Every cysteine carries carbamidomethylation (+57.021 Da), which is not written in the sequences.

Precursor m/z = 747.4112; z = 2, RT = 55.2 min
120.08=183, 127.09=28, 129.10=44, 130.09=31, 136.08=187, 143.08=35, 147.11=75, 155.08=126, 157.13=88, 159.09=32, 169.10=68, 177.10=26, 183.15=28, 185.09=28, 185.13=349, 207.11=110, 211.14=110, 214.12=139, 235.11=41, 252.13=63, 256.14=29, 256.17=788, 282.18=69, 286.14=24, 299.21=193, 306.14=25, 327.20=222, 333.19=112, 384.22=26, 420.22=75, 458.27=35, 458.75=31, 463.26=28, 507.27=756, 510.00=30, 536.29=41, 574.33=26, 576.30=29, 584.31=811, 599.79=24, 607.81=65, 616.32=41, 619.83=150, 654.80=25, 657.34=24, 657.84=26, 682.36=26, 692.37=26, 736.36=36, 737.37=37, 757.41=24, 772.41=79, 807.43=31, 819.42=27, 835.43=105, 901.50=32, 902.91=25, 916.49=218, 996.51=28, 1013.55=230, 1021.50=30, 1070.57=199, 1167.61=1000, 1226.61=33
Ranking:
* LAAAPGPPASSAAVWK, probability 99%
Calculated mass: 1492.8038 Da
Intensity explained: 77%
Organism: Homo sapiens
Observed mass: 1492.808 Da
Annotated peaks:
120.08=183 unassigned, 127.09=28 int. PG-CO, 129.10=44 y(1)-H2O, 130.09=31 y(1)-NH3, 136.08=187 unassigned, 143.08=35 int. AA, 147.11=75 y(1), 155.08=126 int. PG, 157.13=88 a(2), 159.09=32 imm(W), 169.10=68 int. AP, 177.10=26 unassigned, 183.15=28 unassigned, 185.09=28 unassigned, 185.13=349 b(2), 207.11=110 unassigned, 211.14=110 unassigned, 214.12=139 int. AAA, 235.11=41 unassigned, 252.13=63 int. PGP, 256.14=29 unassigned, 256.17=788 b(3), 282.18=69 unassigned, 286.14=24 unassigned, 299.21=193 a(4), 306.14=25 unassigned, 327.20=222 b(4), 333.19=112 y(2), 384.22=26 unassigned, 420.22=75 int. PGPPA, 458.27=35 unassigned, 458.75=31 y(9)++, 463.26=28 b(6)-H2O, 507.27=756 y(10)++, 510.00=30 unassigned, 536.29=41 unassigned, 574.33=26 y(5), 576.30=29 unassigned, 584.31=811 y(12)++, 599.79=24 unassigned, 607.81=65 unassigned, 616.32=41 unassigned, 619.83=150 y(13)++, 654.80=25 unassigned, 657.34=24 unassigned, 657.84=26 unassigned, 682.36=26 unassigned, 692.37=26 unassigned, 736.36=36 unassigned, 737.37=37 unassigned, 757.41=24 unassigned, 772.41=79 unassigned, 807.43=31 unassigned, 819.42=27 unassigned, 835.43=105 unassigned, 901.50=32 unassigned, 902.91=25 unassigned, 916.49=218 y(9), 996.51=28 y(10)-NH3, 1013.55=230 y(10), 1021.50=30 unassigned, 1070.57=199 y(11), 1167.61=1000 y(12), 1226.61=33 unassigned

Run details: The sample was taken from Homo sapiens. Precursor fragmentation: HCD.